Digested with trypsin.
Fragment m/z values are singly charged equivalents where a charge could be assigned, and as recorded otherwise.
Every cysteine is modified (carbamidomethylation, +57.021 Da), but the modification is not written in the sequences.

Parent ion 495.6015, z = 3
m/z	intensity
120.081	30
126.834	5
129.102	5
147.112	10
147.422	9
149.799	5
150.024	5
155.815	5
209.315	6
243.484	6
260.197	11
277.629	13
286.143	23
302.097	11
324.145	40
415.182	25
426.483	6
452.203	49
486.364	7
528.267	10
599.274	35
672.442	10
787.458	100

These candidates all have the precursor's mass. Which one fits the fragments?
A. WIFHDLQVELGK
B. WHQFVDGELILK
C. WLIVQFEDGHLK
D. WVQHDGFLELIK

B, which is WHQFVDGELILK.

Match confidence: 0.99
Marked peaks: [(787.458, "y7"), (452.203, "b3"), (324.145, "b2"), (599.274, "b4"), (120.081, "immonium F"), (415.182, "internal-DGEL"), (260.197, "y2"), (302.097, "internal-DGE"), (147.112, "y1"), (486.364, "y4"), (129.102, "y1-H2O")]